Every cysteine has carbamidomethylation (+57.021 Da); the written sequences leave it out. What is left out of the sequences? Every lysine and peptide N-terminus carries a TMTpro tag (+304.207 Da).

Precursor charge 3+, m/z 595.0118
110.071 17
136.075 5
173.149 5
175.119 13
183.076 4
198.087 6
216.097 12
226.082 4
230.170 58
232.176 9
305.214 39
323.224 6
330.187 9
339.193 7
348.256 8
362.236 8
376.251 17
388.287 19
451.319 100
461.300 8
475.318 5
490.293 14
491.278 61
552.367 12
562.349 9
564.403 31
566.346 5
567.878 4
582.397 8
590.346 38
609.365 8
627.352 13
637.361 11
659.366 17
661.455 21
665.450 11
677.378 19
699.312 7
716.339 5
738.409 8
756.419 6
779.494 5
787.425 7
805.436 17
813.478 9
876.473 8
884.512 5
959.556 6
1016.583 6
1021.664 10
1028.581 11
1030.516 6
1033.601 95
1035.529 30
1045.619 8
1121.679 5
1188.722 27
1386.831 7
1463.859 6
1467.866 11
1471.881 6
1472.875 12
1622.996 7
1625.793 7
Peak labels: 451.319 -> y1; 491.278 -> b2; 305.214 -> tag ion; 590.346 -> b3; 564.403 -> y2; 677.378 -> b4; 659.366 -> b4-H2O; 805.436 -> b5; 665.450 -> y3; 562.349 -> a3; 362.236 -> b1; 876.473 -> b6; 787.425 -> b5-H2O; 779.494 -> y4
Candidate: GEVSQAQNTLK (very strong, 99%)
Modified residues: only the fixed ones
Elemental formula: C64[13C]14H133N17[15N]4O25
Matched intensity: 38%
From protein: Early endosome antigen 1 (Eea1, Q8BL66)
Location: 938-948
Protein's organism: Mus musculus
Neutral mass: 1782.014 Da

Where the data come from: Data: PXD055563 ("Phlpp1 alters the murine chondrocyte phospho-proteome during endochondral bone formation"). Origin (species): Mus musculus. Experimental condition: material: chondrocytes; extract: total protein (unenriched); fraction: 02. The proteins were cleaved with trypsin. Mass spectrometer used: Orbitrap Fusion Lumos.